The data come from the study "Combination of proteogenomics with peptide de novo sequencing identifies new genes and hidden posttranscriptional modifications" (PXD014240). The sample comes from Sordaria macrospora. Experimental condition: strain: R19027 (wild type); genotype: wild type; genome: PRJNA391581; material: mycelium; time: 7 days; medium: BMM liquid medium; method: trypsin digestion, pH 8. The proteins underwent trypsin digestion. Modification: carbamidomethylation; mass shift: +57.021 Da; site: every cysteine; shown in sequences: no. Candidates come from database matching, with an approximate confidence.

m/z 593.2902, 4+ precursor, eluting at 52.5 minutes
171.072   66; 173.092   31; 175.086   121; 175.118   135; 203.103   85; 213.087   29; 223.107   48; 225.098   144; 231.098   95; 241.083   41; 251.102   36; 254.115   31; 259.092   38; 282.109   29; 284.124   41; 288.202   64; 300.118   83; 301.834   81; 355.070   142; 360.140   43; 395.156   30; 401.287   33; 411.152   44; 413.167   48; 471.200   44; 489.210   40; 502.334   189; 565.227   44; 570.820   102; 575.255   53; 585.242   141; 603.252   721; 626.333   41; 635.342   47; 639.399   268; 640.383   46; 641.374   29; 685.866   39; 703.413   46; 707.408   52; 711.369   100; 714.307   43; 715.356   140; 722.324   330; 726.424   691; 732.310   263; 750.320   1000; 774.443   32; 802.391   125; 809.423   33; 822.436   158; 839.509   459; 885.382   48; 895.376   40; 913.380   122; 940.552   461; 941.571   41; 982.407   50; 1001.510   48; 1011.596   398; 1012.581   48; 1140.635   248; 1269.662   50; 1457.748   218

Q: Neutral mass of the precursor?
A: Applying (m/z − 1.00728) × 4 yields 2369.132 Da.

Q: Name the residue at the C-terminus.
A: Arginine [R].

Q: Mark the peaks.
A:
mz,ion
173.09,int AT
175.12,y1
203.10,int TE-CO
213.09,int TE-H2O
223.11,int SY-CO
225.10,b2
231.10,int TE
241.08,int EE-H2O
251.10,int SY
259.09,int EE
288.20,y2
360.14,int TEE
401.29,y3
471.20,b4-H2O
489.21,b4
502.33,y4
570.82,y10²⁺
575.26,a6
585.24,b6-H2O
603.25,b6
626.33,y11-H2O²⁺
635.34,y11²⁺
639.40,y5
685.87,y12²⁺
722.32,a7
726.42,y6
732.31,b7-H2O
750.32,b7
802.39,y14-NH3²⁺
839.51,y7
885.38,a8
895.38,b8-H2O
913.38,b8
940.55,y8
982.41,b9-H2O
1011.60,y9
1140.64,y10
1457.75,y13

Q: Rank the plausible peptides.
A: HSYTGGFYSTEEATLSHTILR
Confidence: near certain, 99%

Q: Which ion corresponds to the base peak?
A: Ion b7 is the peak at m/z 750.320: the first 7 residues (HSYTGGF), charge 1+.